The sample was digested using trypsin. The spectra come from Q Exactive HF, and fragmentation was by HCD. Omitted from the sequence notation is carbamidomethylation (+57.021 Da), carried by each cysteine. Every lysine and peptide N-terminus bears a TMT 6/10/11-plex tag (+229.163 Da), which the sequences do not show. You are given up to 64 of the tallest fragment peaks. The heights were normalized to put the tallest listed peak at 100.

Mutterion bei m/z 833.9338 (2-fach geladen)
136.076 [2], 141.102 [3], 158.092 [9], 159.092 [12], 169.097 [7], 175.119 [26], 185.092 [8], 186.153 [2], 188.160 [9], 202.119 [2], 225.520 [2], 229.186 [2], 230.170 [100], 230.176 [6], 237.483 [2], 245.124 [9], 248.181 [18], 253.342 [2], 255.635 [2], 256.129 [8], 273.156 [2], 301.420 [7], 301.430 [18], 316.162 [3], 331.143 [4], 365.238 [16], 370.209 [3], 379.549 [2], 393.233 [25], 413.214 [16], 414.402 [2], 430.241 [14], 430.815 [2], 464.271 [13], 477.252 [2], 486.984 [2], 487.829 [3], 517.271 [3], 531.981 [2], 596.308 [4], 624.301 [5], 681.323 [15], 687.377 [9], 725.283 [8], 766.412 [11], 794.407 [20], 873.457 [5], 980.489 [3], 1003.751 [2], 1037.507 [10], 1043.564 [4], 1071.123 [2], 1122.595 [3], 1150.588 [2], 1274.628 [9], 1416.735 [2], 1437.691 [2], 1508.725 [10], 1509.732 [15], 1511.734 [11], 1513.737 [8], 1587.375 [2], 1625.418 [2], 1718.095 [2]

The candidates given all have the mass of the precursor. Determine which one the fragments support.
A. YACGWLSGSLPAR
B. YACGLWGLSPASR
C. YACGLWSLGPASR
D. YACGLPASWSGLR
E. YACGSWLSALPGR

B, which is YACGLWGLSPASR.

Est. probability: 0.99
Marked peaks:
136.08	immonium Y
141.10	int(PA-CO)
158.09	y1-NH3
159.09	immonium W
169.10	int(PA)
175.12	y1
185.09	int(SP)
230.17	tag ion
245.12	y2-NH3
256.13	int(SPA)
316.16	y3-NH3
331.14	int(CGL)
365.24	a1
393.23	b1
413.21	y4-NH3
430.24	y4
464.27	b2
517.27	y5
596.31	a3
624.30	b3
681.32	b4
687.38	y7
766.41	a5
794.41	b5
873.46	y8
980.49	b6
1037.51	b7
1043.56	y10
1122.60	a8
1150.59	b8
1274.63	y12